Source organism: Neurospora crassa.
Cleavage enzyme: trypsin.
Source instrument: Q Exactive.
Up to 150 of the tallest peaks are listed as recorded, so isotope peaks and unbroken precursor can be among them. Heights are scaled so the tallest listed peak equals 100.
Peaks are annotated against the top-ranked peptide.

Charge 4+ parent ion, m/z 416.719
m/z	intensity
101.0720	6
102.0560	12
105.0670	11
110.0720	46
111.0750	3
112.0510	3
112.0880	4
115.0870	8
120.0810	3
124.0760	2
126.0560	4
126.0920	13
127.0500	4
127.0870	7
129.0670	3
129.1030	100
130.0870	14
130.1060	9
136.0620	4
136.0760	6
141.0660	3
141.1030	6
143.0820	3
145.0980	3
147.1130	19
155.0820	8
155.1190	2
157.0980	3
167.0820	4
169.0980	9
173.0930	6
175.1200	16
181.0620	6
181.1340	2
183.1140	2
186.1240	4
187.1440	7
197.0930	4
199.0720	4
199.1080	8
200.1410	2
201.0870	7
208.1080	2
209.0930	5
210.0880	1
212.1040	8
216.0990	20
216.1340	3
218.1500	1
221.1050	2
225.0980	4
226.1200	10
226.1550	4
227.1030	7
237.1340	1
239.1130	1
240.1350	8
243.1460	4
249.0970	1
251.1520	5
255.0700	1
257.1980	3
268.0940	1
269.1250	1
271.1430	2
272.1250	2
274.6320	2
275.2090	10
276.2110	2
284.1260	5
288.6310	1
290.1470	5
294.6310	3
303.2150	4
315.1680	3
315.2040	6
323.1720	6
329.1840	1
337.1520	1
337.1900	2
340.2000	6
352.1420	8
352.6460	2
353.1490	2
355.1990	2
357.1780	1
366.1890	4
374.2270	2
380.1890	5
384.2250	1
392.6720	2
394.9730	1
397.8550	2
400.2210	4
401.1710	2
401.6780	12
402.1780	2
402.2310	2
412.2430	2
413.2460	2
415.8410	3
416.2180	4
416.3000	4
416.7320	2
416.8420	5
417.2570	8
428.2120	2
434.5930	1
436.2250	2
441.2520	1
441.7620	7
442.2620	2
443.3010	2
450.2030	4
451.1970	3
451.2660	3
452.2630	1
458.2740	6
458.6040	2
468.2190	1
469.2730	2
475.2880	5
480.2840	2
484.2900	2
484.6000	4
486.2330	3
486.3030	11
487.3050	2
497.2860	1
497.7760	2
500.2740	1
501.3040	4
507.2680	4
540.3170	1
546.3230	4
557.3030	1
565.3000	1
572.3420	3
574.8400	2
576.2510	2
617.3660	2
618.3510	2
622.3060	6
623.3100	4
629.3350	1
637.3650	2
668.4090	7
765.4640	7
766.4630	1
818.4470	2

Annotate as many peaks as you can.
147.1130 (y1 +K); 218.1500 (y2 +A); 315.2040 (y3 +P); 443.3010 (y4 +K); 668.4090 (y6 +PQ); 765.4640 (y7 +P); 480.2840 (y9++ +PP); 576.2510 (b5); 288.6310 (b5++); 401.6780 (b7++ +EP); 450.2030 (b8++ +P); 129.1030 (y1-H2O); 130.0870 (y1-NH3); 200.1410 (y2-H2O); 197.0930 (b2-H2O); 392.6720 (b7-H2O++); 101.0720 (Imm-Q); 102.0560 (Imm-E); 110.0720 (Imm-H); 111.0750 (Imm-H M+1); 130.1060 (y1-H2O M+1); 402.1780 (b7++ M+1); 766.4630 (y7 M+1)

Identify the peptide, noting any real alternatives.
  VDHSHEPPPPQKPAK 99%

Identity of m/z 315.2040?
The peak at m/z 315.2040 is y3: the last 3 residues (PAK), charge 1+.

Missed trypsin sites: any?
Missed sites: 0.